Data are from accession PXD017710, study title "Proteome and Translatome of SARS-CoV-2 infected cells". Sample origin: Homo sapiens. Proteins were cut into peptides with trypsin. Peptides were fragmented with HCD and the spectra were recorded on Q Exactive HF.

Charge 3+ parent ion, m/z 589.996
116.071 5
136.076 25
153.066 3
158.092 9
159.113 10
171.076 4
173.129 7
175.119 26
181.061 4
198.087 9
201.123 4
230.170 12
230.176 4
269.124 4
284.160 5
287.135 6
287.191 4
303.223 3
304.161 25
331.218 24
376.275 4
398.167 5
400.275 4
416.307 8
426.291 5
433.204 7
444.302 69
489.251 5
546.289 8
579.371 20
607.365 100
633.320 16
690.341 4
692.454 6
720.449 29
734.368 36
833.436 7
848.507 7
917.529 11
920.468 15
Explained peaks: b3 (607.365); b2 (444.302); y6 (734.368); b4 (720.449); y1 (175.119); y2 (304.161); Imm-Y (136.076); b1 (331.218); a3 (579.371); y5 (633.320); y8 (920.468); whole tag (230.170); b6-H2O (917.529); y1-NH3 (158.092); a2 (416.307); y4 (546.289); b5 (848.507); VT-CO internal (173.129); y3 (433.204); y7 (833.436); a4 (692.454); y2-NH3 (287.135); b2-H2O (426.291); VT internal (201.123); a1 (303.223)
Leading candidate: (tmt)-TLYLQSVTSIEER (99%)
Modified residues: a TMT 6/10/11-plex tag on the N-terminus | Explained intensity: 87% | Neutral mass: 1766.966 Da | Order taken from the database: none